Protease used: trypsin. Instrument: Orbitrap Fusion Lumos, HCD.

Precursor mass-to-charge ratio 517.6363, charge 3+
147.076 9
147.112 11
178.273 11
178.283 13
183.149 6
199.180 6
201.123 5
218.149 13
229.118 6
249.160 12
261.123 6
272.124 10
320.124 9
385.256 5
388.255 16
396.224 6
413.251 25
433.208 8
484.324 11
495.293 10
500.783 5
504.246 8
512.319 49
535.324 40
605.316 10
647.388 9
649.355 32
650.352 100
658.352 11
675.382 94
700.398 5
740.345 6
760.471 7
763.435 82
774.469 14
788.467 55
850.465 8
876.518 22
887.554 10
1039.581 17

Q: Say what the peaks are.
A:
  650.352 y6
  675.382 b6
  763.435 y7
  788.467 b7
  512.319 b5
  535.324 y5
  413.251 b4
  876.518 y8
  1039.581 y9
  388.255 y4
  218.149 y2
  658.352 b6-NH3
  147.112 y1
  484.324 a5
  495.293 b5-NH3
  320.124 internal DFG
  647.388 a6
  433.208 internal IDFG
  760.471 a7
  396.224 b4-NH3
  229.118 internal ID
  201.123 y2-NH3
  385.256 a4

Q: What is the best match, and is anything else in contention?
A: KGNLVYIIDFGLAK (99%)

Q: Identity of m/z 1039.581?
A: Peak m/z 1039.581 -> y9: the last 9 residues (YIIDFGLAK), charge 1+.

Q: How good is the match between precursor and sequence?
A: Calculation gives m/z 517.6362, hence an error of +0.2 ppm.